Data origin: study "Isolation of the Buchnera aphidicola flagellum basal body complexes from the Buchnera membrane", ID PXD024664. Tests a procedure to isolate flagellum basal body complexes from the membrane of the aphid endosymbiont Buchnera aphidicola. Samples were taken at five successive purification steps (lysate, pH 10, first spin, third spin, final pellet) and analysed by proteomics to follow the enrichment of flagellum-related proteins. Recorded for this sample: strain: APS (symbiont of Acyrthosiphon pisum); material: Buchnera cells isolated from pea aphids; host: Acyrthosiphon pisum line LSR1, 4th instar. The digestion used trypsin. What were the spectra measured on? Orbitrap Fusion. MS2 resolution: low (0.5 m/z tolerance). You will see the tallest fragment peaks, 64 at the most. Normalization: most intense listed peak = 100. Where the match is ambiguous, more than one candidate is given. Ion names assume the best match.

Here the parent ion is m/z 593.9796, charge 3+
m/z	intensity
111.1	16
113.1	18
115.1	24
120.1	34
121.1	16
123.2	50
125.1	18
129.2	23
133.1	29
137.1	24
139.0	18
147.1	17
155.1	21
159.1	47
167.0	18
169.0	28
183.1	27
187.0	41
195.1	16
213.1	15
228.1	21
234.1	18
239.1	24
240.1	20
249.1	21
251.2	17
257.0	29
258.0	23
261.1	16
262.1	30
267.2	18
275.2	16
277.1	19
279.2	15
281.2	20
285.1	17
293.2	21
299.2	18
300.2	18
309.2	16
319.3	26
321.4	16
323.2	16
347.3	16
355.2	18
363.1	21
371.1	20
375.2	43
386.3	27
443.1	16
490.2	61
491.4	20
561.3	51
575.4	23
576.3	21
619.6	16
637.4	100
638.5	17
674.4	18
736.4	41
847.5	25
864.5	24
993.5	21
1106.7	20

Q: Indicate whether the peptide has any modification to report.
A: The answer is no.

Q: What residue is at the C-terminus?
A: K = lysine.

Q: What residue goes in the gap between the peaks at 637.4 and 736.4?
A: Measured gap 99.0 versus residue mass 99.1: a match to valine (V).

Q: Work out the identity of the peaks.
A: immonium F 120.1 | y1 147.1 | a2 159.1 | b2-H2O 169.0 | b2 187.0 | y2 275.2 | y5²⁺ 319.3 | y4 490.2 | y4 13C 491.4 | b5 561.3 | y5 637.4 | y5 13C 638.5 | b6 674.4 | y6 736.4 | y7 864.5 | y8 993.5 | y9 1106.7

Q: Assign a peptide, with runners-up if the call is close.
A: DALNFIIEQVFSQQK
Estimated probability: 0.99
Alternative assignments: none close

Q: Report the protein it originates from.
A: Acetate kinase (ackA, P57272), residues 68 to 82.

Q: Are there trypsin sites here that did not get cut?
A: Zero missed sites.

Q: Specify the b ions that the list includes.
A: b2, b5 and b6.

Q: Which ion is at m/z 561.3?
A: mz=561.3; ion=b5; description=the first 5 residues (DALNF), charge 1+